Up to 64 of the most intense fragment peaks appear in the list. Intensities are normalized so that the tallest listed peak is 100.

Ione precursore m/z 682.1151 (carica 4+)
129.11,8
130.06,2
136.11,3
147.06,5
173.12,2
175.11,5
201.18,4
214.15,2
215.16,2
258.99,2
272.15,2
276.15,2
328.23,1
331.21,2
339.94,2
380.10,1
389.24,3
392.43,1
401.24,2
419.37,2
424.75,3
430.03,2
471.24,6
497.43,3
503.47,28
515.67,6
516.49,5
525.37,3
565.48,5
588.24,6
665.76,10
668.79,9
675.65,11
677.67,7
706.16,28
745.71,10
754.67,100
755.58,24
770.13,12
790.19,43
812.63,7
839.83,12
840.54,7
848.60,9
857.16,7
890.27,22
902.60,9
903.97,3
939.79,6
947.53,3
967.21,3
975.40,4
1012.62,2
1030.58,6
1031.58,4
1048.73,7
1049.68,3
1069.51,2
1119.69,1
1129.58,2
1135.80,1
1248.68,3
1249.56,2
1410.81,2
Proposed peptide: SSGPTSLFAVTVAPPGARQGQQQAGGKK [99%]
Formula: C117H193N37O38
Calculated monoisotopic mass: 2724.4307 Da
Mass error: +0.2 ppm
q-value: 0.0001
From protein: Heterogeneous nuclear ribonucleoprotein U (HNRNPU, Q00839)
Organism: Homo sapiens
Order taken from the database: G3-F8, P15-R18, Q19-K28
Fragment ions:
y10^2	515.67
y14	1410.81
y14^2	706.16
y14^3	471.24
y15^2 +P	754.67
y15^3	503.47
y16^2 +A	790.19
y17^2 +V	839.83
y18^2 +T	890.27
y19^2 +V	939.79
y20^2 +A	975.40
b2 +SS	175.11
b9	848.60
b10 +V	947.53
y1-H2O	129.11
y10-NH3	1012.62
y15-H2O^2	745.71
b11-H2O	1030.58
b11-H2O isotope	1031.58

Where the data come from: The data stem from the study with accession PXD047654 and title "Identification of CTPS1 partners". The sample material stems from Homo sapiens. The study asks which proteins associate with the CTP synthetase CTPS1. GFP-tagged CTPS1 or GFP alone was stably expressed in CTPS1-knockout HEK293T cells and pulled down with anti-GFP beads for interactor identification by LC-MS/MS, with four independent samples per bait. Experimental condition: strain: HEK293T; material: cells; extract: GFP-Trap immunoprecipitate, on-bead tryptic digest. The digesting enzyme was trypsin. Data were collected with HCD fragmentation on Orbitrap Fusion. Low-resolution MS/MS; allow 0.5 m/z on fragment masses.